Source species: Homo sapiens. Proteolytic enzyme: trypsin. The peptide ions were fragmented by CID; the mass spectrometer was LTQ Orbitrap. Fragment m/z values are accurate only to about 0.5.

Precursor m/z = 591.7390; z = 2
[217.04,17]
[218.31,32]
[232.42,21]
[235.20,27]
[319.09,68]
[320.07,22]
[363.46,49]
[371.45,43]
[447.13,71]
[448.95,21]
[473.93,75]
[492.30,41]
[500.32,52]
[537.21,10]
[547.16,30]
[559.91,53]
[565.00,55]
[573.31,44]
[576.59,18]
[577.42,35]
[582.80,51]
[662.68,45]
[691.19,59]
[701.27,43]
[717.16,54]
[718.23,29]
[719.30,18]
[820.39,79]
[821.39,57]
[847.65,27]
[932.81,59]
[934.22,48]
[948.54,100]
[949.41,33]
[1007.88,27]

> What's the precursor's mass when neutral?
By the relation M = (m/z − 1.00728) × 2, M is 1181.463 Da.

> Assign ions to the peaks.
y2 +GR: 232.42
y3 +S: 319.09
y4 +Q: 447.13
y5 +E: 576.59
y6 +D: 691.19
y7 +E: 820.39
y8 +Q: 948.54
b2 +SM(ox): 235.20
b4 +QE: 492.30
b2-H2O: 217.04
prec-H2O²⁺: 582.80
y8 isotope: 949.41

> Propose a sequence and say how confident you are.
SM(ox)QEDEQSGR
Confidence: 0.99

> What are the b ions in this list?
b2 and b4.

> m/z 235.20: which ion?
It is b2 at m/z 235.20: the first 2 residues (SM), charge 1+.

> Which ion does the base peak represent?
The annotation at m/z 948.54 is y8, which stands for the last 8 residues (QEDEQSGR), charge 1+.

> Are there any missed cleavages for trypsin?
No site was missed.